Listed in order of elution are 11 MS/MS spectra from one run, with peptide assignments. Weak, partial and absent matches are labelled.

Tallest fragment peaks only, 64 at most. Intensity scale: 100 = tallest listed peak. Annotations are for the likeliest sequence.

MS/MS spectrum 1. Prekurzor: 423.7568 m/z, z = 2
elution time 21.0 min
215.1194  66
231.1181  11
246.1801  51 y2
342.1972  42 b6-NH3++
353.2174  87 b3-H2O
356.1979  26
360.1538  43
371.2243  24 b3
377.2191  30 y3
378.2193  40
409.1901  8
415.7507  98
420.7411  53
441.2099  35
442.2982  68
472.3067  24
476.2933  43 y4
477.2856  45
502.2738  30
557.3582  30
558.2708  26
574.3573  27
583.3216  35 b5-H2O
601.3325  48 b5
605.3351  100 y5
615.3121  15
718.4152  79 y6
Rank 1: KLEVMVK - 99%

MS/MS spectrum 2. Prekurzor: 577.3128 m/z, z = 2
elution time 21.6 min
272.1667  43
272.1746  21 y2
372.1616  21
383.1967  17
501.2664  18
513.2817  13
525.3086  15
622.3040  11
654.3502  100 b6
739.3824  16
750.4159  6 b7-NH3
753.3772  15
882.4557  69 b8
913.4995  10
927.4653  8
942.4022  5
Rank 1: ELEKPGLDPR - 60%

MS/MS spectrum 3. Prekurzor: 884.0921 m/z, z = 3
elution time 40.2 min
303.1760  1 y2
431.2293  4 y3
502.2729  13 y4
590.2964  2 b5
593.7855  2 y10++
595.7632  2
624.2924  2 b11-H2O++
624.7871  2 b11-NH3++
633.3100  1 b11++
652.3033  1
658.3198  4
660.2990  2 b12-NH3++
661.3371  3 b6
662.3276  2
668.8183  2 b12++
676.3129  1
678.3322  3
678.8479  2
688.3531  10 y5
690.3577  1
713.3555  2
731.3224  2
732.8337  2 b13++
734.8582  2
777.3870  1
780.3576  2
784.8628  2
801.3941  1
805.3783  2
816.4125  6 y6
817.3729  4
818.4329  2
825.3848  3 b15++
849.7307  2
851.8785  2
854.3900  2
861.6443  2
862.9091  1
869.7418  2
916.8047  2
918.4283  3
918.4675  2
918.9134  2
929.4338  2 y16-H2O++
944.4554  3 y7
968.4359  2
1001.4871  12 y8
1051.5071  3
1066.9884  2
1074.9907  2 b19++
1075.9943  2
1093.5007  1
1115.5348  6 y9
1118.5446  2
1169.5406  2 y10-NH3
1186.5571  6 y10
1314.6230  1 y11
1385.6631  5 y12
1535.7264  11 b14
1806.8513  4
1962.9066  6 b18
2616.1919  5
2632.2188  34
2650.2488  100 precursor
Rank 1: FKQDAANFQSQAQANGQQWAQQR - 99%

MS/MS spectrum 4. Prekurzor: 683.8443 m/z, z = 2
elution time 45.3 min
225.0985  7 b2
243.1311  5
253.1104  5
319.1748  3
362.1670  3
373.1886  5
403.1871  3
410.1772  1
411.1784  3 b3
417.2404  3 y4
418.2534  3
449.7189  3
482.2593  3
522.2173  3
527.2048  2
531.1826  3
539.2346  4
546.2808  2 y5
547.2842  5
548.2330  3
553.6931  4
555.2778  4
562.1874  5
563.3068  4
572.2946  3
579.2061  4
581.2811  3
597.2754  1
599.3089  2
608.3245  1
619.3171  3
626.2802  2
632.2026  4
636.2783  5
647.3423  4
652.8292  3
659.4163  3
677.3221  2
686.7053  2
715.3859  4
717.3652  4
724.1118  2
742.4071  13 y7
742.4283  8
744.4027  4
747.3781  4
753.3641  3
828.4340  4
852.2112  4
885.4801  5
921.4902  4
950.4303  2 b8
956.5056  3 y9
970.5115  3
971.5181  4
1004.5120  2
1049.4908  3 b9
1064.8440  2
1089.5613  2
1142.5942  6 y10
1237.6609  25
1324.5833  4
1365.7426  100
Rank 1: SHWDVPVEVGNK - 90%

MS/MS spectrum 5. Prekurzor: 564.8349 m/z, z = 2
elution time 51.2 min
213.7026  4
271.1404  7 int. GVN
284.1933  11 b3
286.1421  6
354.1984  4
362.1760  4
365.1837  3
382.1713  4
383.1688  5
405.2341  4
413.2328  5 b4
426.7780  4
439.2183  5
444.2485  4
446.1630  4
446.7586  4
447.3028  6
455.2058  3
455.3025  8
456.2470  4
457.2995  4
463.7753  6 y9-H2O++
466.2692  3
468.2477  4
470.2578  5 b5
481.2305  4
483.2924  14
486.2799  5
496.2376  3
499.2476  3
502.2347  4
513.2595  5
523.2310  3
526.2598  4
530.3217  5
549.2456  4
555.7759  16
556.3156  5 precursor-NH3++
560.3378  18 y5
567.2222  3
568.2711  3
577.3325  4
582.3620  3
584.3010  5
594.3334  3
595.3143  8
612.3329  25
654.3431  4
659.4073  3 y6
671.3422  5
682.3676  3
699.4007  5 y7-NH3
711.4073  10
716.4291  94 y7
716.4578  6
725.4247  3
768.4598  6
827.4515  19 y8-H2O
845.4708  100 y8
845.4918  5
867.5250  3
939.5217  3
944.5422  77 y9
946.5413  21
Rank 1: AIVEGVNLVSK - 99%

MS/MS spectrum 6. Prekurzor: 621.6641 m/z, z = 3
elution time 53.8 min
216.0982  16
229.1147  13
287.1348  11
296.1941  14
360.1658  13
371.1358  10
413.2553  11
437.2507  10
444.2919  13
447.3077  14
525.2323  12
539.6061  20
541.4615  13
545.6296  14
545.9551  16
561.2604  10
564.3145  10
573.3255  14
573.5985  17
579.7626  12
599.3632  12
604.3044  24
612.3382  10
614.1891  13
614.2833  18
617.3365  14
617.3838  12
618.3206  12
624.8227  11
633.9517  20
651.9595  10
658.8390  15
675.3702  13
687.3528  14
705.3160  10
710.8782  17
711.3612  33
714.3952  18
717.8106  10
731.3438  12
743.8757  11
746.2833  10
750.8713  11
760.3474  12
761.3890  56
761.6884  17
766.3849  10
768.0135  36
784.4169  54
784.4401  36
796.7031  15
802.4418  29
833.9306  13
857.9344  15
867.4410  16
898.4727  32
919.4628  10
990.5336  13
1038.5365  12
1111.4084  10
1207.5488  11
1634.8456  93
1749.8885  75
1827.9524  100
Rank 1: no confident match

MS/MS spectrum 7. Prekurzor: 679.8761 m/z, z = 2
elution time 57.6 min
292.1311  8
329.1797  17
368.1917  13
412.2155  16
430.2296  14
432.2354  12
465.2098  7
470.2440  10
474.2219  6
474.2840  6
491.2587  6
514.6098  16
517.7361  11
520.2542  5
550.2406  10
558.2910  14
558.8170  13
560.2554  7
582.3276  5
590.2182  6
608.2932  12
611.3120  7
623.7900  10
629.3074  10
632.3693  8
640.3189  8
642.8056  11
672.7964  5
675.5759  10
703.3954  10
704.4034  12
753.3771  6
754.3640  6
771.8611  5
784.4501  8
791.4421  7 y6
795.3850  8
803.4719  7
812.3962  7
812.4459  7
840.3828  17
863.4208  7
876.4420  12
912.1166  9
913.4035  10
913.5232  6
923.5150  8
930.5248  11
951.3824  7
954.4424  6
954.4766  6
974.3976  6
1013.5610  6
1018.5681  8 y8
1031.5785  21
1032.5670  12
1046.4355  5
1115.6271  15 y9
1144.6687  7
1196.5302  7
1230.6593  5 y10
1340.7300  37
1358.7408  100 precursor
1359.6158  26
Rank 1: KDPNIILNFER - 90%
Probable co-eluting peptide: TNLTGAVASIDVAK, charge 2, m/z 680.37; its peaks: 329.1797 is b3, 430.2296 is b4, 558.2910 is b6, 703.3954 is y7, 930.5248 is y10, 1031.5785 is y11

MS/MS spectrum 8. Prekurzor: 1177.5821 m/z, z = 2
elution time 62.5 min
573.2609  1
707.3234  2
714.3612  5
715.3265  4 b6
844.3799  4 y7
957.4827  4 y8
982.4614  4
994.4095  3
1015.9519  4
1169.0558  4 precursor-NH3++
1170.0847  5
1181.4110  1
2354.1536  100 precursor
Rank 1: NIKDDEVLQGTPSLGYTDFNK - 60%

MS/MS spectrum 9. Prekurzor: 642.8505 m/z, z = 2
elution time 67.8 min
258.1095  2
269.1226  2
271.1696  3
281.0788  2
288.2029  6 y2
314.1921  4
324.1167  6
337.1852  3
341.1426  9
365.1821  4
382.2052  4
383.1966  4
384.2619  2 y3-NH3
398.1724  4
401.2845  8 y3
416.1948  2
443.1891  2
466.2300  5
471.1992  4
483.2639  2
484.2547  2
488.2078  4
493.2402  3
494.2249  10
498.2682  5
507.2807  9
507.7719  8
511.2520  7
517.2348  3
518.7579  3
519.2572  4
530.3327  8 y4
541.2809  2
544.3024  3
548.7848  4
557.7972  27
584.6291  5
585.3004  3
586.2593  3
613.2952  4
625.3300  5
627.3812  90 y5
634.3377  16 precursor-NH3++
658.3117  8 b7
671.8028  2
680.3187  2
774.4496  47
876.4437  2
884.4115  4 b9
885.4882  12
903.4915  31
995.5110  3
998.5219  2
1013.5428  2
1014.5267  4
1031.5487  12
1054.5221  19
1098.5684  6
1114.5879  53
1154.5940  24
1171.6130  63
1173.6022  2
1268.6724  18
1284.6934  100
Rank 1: TAAADDLPEIIR - 75%

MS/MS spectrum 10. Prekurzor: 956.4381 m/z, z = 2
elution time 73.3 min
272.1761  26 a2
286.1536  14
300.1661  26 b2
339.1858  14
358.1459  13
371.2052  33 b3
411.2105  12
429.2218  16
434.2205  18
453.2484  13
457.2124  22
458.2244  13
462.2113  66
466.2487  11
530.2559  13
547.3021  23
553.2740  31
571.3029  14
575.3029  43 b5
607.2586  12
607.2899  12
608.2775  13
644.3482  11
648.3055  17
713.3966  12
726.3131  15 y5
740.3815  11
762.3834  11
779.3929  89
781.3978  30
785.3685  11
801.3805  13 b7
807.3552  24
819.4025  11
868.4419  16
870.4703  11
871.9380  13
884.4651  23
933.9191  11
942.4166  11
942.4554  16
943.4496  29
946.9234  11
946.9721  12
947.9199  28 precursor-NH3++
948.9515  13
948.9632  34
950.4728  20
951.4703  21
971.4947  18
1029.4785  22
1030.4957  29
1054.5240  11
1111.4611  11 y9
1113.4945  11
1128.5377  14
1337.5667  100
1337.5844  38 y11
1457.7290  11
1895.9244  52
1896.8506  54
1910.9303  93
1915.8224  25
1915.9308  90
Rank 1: WIAGFPEGQEAWSDYR - 90%

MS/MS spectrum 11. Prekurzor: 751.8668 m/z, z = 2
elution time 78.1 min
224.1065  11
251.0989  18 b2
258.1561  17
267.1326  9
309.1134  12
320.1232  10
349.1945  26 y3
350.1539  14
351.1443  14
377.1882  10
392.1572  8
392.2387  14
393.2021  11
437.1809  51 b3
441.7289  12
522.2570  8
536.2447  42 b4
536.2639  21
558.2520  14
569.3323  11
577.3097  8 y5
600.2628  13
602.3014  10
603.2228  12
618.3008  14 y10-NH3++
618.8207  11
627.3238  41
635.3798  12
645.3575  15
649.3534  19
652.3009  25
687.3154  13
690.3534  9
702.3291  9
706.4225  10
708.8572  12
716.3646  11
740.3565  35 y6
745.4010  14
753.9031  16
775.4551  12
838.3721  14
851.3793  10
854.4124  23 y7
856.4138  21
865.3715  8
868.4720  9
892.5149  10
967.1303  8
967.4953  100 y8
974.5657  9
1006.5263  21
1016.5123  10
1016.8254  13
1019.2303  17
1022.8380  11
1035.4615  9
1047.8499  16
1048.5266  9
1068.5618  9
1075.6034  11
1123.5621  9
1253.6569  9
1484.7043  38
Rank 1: SYWVINYLDMAK - 99%

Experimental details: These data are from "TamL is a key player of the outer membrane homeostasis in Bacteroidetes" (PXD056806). The sample material stems from Flavobacterium johnsoniae. Experimental condition: medium: CYE medium. Proteins were digested with trypsin. Data were collected on timsTOF Pro.